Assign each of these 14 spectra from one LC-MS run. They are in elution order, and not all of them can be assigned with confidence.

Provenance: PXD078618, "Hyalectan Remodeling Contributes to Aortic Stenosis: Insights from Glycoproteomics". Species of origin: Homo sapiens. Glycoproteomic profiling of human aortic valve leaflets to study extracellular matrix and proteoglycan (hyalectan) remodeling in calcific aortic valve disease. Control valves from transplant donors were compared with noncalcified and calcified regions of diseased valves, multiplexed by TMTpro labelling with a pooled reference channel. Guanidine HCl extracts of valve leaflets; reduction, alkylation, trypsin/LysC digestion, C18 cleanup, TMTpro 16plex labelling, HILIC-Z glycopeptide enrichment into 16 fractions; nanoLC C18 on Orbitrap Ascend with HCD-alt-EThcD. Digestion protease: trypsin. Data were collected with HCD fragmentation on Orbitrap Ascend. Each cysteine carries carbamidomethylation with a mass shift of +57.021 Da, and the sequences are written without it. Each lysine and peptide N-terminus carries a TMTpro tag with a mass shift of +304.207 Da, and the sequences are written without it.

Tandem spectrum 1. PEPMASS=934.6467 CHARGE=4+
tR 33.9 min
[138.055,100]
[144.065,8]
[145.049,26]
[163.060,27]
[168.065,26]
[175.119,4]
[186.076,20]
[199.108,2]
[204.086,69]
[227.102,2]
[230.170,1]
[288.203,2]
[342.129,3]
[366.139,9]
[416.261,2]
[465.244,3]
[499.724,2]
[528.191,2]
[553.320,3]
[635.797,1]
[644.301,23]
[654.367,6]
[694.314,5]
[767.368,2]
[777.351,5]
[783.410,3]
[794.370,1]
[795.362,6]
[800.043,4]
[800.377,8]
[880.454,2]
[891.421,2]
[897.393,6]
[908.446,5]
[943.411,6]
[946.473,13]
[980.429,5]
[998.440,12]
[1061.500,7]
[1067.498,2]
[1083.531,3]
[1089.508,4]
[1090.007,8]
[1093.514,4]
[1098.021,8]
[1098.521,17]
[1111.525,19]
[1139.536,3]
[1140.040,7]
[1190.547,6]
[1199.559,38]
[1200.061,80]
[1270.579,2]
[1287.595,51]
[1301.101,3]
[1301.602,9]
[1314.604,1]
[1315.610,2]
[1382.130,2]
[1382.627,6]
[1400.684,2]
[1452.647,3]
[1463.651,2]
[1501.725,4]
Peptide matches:
1. CN[Glycan:HexNAc2Hex7]DTIPEDYETHQLR - 90%
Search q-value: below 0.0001; Protein's organism: Homo sapiens; Measured neutral mass: 3734.558 Da
Peak annotations:
138.055,ox HexNAc fragment
144.065,ox HexNAc fragment
168.065,ox HexNAc-2H2O
175.119,y1
186.076,ox HexNAc-H2O
199.108,int(PE-CO)
204.086,ox HexNAc
227.102,int(PE)
288.203,y2
342.129,int(PED)
366.139,ox HexHexNAc
416.261,y3
465.244,b1
528.191,ox Hex2HexNAc
553.320,y4
644.301,y10^2
654.367,y5
694.314,b3
767.368,a4
777.351,b4-H2O
783.410,y6
795.362,b4
800.043,Y1^3
800.377,Y1^3 iso1
880.454,a5
891.421,b5-NH3
908.446,b5
946.473,y7
1061.500,y8
1098.021,Y0^2
1098.521,Y0^2 iso1
1190.547,y9
1199.559,Y1^2
1200.061,Y1^2 iso1
1270.579,y10-NH3
1287.595,y10
1301.101,Y2^2
1382.130,Y3^2
1382.627,Y3^2 iso1
1400.684,y11
1501.725,y12

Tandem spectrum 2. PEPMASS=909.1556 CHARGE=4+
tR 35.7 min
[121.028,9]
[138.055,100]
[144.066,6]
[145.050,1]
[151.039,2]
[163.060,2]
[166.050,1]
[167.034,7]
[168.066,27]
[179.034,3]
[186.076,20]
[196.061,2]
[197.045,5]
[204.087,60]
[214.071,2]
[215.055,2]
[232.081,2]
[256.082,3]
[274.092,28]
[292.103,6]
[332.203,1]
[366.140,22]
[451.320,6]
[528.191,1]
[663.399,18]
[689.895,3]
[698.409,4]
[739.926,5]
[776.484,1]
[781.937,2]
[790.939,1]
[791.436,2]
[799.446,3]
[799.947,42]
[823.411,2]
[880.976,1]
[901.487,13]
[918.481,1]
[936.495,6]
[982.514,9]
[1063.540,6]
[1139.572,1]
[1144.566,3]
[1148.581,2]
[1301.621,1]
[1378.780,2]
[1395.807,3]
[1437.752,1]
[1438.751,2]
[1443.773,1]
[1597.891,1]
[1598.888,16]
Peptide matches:
1. N[Glycan:HexNAc4Hex7NeuAc1]NSIPDK - 90%
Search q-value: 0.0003; Protein's organism: Homo sapiens; Measured neutral mass: 3632.593 Da
Peak annotations:
138.055,ox HexNAc fragment
144.066,ox HexNAc fragment
168.066,ox HexNAc-2H2O
186.076,ox HexNAc-H2O
204.087,ox HexNAc
274.092,ox NeuAc-H2O
292.103,ox NeuAc
332.203,y3^2
366.140,ox HexHexNAc
451.320,y1
528.191,ox Hex2HexNAc
663.399,y3
698.409,Y0^2
776.484,y4
799.947,Y1^2
901.487,Y2^2
982.514,Y3^2
1063.540,Y4^2
1144.566,Y5^2
1395.807,Y0
1598.888,Y1

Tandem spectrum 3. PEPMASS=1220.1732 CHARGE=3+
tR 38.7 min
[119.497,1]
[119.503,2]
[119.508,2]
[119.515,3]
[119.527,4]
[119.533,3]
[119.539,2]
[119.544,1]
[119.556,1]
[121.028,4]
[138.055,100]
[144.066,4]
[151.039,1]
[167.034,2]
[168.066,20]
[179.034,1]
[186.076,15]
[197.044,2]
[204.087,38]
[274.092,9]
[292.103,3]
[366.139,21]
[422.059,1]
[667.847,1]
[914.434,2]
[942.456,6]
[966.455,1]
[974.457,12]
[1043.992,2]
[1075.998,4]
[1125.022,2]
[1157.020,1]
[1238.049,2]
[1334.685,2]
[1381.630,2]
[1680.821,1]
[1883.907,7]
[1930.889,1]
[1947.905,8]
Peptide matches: unassigned
Measured neutral mass: 3657.498 Da

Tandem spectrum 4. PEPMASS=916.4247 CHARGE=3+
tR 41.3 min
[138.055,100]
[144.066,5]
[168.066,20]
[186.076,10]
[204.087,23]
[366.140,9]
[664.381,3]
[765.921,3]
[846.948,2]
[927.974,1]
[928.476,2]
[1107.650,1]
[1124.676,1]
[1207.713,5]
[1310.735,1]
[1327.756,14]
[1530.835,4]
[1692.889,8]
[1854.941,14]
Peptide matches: none found
Measured neutral mass: 2746.252 Da

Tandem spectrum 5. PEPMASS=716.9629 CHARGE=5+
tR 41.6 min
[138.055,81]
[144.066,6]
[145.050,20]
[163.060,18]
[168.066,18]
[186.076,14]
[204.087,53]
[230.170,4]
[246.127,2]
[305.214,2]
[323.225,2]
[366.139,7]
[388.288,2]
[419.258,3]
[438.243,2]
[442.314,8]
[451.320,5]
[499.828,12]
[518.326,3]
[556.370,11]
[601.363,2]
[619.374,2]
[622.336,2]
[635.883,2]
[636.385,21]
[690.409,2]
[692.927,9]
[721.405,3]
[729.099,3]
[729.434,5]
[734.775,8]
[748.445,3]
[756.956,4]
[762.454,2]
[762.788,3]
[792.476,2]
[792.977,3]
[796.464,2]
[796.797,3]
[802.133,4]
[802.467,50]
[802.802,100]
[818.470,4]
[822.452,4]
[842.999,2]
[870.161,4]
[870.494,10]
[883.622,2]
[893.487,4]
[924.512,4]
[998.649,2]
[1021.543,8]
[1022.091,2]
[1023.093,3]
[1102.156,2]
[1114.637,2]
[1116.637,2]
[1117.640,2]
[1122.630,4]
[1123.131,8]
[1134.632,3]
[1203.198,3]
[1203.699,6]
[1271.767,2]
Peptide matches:
1. N[Glycan:HexNAc2Hex6]VTAQICIDKK - 90%
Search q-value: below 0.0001; Protein's organism: Homo sapiens; Measured neutral mass: 3579.778 Da
Peak annotations:
138.055,ox HexNAc fragment
144.066,ox HexNAc fragment
168.066,ox HexNAc-2H2O
186.076,ox HexNAc-H2O
204.087,ox HexNAc
305.214,cleaved tag
366.139,ox HexHexNAc
419.258,b1
442.314,y2^2
451.320,y1
499.828,y3^2
518.326,b2
556.370,y4^2
601.363,b3-H2O
619.374,b3
636.385,y5^2
690.409,b4
692.927,y6^2
734.775,Y0^3
748.445,y7-NH3^2
756.956,y7^2
792.476,y8^2
792.977,y8^2 iso1
802.467,Y1^3
802.802,Y1^3 iso1
818.470,b5
842.999,y9^2
870.161,Y2^3
870.494,Y2^3 iso1
883.622,y2
998.649,y3
1203.198,Y1^2
1203.699,Y1^2 iso1
1271.767,y5

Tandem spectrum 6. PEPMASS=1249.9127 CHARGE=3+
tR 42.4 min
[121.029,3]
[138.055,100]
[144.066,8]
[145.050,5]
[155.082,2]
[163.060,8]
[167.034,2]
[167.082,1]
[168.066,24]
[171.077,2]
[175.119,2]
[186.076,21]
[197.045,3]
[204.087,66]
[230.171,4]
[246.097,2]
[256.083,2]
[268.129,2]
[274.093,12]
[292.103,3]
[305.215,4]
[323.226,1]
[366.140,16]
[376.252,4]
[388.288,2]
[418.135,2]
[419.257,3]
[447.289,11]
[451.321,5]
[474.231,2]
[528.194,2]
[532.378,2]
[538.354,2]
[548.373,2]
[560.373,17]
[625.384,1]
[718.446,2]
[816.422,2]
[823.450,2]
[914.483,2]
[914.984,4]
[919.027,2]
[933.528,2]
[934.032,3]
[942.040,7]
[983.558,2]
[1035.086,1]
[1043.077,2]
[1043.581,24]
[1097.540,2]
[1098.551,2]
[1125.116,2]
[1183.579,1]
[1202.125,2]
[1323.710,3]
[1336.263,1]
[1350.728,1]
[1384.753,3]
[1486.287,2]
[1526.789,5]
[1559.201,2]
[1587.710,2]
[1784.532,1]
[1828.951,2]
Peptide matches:
1. AAIPSALDTNSSK with an N-glycan of about 1865 Da, composition not settled - 90%
Measured neutral mass: 3746.716 Da
Peak annotations:
138.055,ox HexNAc fragment
144.066,ox HexNAc fragment
168.066,ox HexNAc-2H2O
186.076,ox HexNAc-H2O
204.087,ox HexNAc
305.215,cleaved tag
366.140,ox HexHexNAc
376.252,b1
447.289,b2
451.321,y1
528.194,ox Hex2HexNAc
532.378,a3
538.354,y2
560.373,b3
625.384,y3
823.450,y5-NH3
942.040,Y0^2
1043.581,Y1^2
1323.710,y10

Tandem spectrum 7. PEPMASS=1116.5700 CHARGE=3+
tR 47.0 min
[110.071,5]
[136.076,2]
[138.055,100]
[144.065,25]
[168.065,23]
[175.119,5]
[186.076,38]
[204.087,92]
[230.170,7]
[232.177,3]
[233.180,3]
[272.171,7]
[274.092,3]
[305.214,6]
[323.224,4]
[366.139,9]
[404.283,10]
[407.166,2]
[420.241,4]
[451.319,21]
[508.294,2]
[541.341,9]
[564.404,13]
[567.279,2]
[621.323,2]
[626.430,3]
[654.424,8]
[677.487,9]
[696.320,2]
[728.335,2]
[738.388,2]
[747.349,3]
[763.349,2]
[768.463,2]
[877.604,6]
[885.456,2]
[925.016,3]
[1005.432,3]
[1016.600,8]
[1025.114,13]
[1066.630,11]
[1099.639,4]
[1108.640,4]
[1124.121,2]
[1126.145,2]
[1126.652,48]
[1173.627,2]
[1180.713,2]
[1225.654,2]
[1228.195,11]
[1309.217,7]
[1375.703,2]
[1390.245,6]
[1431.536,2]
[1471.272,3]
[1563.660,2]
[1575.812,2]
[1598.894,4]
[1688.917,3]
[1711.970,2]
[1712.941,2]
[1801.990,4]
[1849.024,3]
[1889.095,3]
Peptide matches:
1. VHIN[Glycan:HexNAc4Hex3]TTSDSILLK - 90%
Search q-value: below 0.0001; Protein's organism: Homo sapiens; Measured neutral mass: 3346.688 Da
Peak annotations:
110.071,Imm-H
138.055,ox HexNAc fragment
144.065,ox HexNAc fragment
168.065,ox HexNAc-2H2O
186.076,ox HexNAc-H2O
204.087,ox HexNAc
305.214,cleaved tag
366.139,ox HexHexNAc
404.283,b1
451.319,y1
541.341,b2
564.404,y2
621.323,b9-H2O^2
626.430,a3
654.424,b3
677.487,y3
768.463,b4
877.604,y5
1025.114,Y0^2
1126.652,Y1^2
1180.713,y8
1228.195,Y2^2
1309.217,Y3^2
1390.245,Y4^2
1471.272,Y5^2
1598.894,b12

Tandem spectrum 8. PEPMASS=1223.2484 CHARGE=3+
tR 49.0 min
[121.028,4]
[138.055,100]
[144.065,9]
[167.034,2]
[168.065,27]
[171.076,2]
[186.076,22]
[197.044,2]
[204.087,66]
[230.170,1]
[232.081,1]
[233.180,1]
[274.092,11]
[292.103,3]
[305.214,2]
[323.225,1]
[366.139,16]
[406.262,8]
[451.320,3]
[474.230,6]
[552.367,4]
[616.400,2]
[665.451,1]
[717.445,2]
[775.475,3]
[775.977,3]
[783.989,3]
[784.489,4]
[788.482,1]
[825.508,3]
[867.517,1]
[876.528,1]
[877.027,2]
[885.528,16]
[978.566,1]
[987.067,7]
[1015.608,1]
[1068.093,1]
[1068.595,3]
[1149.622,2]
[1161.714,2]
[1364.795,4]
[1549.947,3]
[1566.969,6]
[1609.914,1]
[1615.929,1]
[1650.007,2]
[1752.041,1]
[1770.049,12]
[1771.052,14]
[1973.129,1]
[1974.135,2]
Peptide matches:
1. TPLTANITK with an N-glycan of about 2101 Da, composition not settled - 90%
Measured neutral mass: 3666.723 Da
Peak annotations:
138.055,ox HexNAc fragment
144.065,ox HexNAc fragment
168.065,ox HexNAc-2H2O
186.076,ox HexNAc-H2O
204.087,ox HexNAc
274.092,ox NeuAc-H2O
292.103,ox NeuAc
305.214,cleaved tag
366.139,ox HexHexNAc
406.262,b1
451.320,y1
552.367,y2
616.400,b3
665.451,y3
717.445,b4
783.989,Y0^2
784.489,Y0^2 iso1
788.482,b5
885.528,Y1^2
987.067,Y2^2
1015.608,b7
1068.093,Y3^2
1068.595,Y3^2 iso1
1161.714,y8
1566.969,Y0
1770.049,Y1
1771.052,Y1 iso1
1973.129,Y2
1974.135,Y2 iso1

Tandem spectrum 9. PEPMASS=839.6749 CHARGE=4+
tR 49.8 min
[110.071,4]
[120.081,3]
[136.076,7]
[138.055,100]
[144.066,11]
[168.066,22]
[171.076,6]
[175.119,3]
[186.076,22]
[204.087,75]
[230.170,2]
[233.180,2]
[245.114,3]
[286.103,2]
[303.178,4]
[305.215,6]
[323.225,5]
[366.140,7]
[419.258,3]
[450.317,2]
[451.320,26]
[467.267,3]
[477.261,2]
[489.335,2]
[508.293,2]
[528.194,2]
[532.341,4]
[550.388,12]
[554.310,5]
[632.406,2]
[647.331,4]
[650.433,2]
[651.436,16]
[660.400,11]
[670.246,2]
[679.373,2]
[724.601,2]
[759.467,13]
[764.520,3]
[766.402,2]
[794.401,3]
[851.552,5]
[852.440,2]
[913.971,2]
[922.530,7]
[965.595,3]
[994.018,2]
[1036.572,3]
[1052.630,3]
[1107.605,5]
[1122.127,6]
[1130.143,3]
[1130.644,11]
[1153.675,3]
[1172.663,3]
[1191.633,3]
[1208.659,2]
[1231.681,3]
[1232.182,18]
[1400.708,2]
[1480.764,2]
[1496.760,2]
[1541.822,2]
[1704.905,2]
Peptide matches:
1. NLQVYN[Glycan:HexNAc3Hex3]ATSNSLTVK - 90%
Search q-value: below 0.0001; Protein's organism: Homo sapiens; Measured neutral mass: 3354.670 Da
Peak annotations:
136.076,Imm-Y
138.055,ox HexNAc fragment
144.066,ox HexNAc fragment
168.066,ox HexNAc-2H2O
186.076,ox HexNAc-H2O
204.087,ox HexNAc
305.215,cleaved tag
366.140,ox HexHexNAc
419.258,b1
451.320,y1
528.194,ox Hex2HexNAc
532.341,b2
550.388,y2
632.406,a3
651.436,y3
660.400,b3
759.467,b4
764.520,y4
851.552,y5
922.530,b5
965.595,y6
1036.572,b6
1052.630,y7
1107.605,b7
1130.644,Y0^2
1153.675,y8
1191.633,b8-NH3
1208.659,b8
1232.182,Y1^2
1496.760,b11

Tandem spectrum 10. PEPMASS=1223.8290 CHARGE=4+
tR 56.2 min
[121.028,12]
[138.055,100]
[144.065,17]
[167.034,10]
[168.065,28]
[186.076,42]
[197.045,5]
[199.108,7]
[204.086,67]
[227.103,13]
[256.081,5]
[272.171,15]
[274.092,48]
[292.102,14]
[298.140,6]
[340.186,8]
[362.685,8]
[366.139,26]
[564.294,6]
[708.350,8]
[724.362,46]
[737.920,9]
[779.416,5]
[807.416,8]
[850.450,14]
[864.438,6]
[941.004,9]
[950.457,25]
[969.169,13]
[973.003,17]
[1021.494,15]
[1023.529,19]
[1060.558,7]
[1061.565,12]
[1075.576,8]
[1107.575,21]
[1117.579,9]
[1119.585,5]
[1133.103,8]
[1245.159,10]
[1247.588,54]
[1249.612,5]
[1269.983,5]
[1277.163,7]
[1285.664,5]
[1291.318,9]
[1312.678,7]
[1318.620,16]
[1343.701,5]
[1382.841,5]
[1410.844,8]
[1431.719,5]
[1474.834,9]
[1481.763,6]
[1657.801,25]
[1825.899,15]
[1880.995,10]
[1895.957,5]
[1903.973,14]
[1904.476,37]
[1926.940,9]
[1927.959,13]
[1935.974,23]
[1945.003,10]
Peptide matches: no peptide assigned
Measured neutral mass: 4891.287 Da

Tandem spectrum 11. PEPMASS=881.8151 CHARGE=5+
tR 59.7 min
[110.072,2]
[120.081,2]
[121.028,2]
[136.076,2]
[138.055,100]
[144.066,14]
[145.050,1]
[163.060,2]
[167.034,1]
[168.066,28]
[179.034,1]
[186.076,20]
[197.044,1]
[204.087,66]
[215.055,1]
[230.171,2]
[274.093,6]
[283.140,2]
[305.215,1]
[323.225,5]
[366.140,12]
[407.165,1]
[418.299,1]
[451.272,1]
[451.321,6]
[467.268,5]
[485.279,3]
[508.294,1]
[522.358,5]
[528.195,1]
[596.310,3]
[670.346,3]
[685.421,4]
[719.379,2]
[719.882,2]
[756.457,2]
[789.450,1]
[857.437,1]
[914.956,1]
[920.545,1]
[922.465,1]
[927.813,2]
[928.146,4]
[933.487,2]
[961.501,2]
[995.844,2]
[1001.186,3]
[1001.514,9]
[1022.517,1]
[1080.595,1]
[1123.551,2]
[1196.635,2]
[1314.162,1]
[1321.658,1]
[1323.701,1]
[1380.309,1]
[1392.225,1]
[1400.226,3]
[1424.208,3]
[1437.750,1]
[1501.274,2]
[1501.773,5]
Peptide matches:
1. YELRVDLEDFENNTAYAK with an N-glycan of about 1607 Da, composition not settled - 90%
Measured neutral mass: 4404.039 Da
Peak annotations:
120.081,Imm-F
136.076,Imm-Y
138.055,ox HexNAc fragment
144.066,ox HexNAc fragment
168.066,ox HexNAc-2H2O
186.076,ox HexNAc-H2O
204.087,ox HexNAc
305.215,cleaved tag
366.140,ox HexHexNAc
451.321,y1
522.358,y2
528.195,ox Hex2HexNAc
685.421,y3
719.379,b9^2
719.882,b9^2 iso1
756.457,y4
857.437,b11^2
933.487,Y0^3
1001.186,Y1^3
1001.514,Y1^3 iso1
1080.595,b6
1196.635,y8-H2O
1437.750,b9
1501.274,Y1^2
1501.773,Y1^2 iso1

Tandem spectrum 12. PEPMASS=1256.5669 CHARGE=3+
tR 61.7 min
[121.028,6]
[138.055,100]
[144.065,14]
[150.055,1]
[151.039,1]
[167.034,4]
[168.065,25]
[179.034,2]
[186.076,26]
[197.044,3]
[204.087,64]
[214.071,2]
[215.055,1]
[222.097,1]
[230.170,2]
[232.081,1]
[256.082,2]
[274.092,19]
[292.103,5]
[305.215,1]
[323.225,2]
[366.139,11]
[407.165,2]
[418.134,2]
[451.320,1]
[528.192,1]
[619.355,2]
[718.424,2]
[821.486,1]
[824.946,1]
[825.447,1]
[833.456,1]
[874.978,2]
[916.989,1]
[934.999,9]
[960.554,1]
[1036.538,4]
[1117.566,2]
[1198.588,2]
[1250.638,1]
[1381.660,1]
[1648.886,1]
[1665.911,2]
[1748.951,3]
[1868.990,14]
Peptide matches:
1. NASEIEVPFVTR, glycosylated (about 2102 Da of glycan, composition uncertain) - 90%
Measured neutral mass: 3766.679 Da
Peak annotations:
138.055,ox HexNAc fragment
144.065,ox HexNAc fragment
168.065,ox HexNAc-2H2O
186.076,ox HexNAc-H2O
204.087,ox HexNAc
305.215,cleaved tag
366.139,ox HexHexNAc
528.192,ox Hex2HexNAc
619.355,y5
718.424,y6
833.456,Y0^2
934.999,Y1^2
960.554,y8
1036.538,Y2^2
1117.566,Y3^2
1198.588,Y4^2
1665.911,Y0
1868.990,Y1

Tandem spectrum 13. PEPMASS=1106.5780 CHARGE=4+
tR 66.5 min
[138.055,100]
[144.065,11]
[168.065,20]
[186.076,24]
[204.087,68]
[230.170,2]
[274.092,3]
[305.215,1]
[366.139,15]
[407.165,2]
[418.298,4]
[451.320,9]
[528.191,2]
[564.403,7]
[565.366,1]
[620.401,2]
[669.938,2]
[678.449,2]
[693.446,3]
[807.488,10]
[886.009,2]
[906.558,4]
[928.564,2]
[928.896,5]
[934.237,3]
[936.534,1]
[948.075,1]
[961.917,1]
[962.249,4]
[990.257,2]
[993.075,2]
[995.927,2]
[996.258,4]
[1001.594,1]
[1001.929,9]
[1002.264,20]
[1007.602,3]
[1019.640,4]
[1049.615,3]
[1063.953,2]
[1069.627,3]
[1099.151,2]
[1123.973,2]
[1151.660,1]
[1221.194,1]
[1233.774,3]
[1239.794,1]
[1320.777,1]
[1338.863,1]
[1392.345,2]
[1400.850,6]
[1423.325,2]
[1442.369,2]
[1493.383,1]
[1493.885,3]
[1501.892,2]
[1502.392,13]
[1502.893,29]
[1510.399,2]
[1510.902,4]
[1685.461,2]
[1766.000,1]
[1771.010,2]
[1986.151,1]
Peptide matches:
1. IFLKEVNDTLLVNELK carrying about 1623 Da of N-glycan of unsettled composition - 90%
Measured neutral mass: 4422.283 Da
Peak annotations:
138.055,ox HexNAc fragment
144.065,ox HexNAc fragment
168.065,ox HexNAc-2H2O
186.076,ox HexNAc-H2O
204.087,ox HexNAc
305.215,cleaved tag
366.139,ox HexHexNAc
418.298,b1
451.320,y1
528.191,ox Hex2HexNAc
564.403,y2
565.366,b2
620.401,b5^2
669.938,b6^2
678.449,b3
693.446,y3
807.488,y4
906.558,y5
934.237,Y0^3
948.075,b11^2
1001.929,Y1^3
1002.264,Y1^3 iso1
1019.640,y6
1069.627,Y2^3
1233.774,y8
1239.794,b5
1338.863,b6
1400.850,Y0^2
1502.392,Y1^2
1502.893,Y1^2 iso1
1766.000,Y4^2

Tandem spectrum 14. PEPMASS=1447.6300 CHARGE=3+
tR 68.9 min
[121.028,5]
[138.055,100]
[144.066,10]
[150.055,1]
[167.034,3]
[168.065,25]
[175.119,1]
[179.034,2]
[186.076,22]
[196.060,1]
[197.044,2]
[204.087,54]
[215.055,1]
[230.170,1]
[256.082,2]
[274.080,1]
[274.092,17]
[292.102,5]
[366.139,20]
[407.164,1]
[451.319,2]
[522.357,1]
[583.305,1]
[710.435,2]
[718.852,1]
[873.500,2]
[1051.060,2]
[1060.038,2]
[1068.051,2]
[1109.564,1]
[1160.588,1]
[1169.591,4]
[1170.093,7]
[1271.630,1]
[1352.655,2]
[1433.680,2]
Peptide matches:
1. YDFN[Glycan:HexNAc4Hex5NeuAc2]SSMLYSTAK at M+1 - 90%
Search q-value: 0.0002; Protein's organism: Homo sapiens; Measured neutral mass: 4339.868 Da (M+1 peak)
Peak annotations:
138.055,ox HexNAc fragment
144.066,ox HexNAc fragment
168.065,ox HexNAc-2H2O
186.076,ox HexNAc-H2O
204.087,ox HexNAc
274.092,ox NeuAc-H2O
292.102,ox NeuAc
366.139,ox HexHexNAc
451.319,y1
522.357,y2
583.305,b2
710.435,y4
873.500,y5
1068.051,Y0^2
1169.591,Y1^2
1170.093,Y1^2 iso1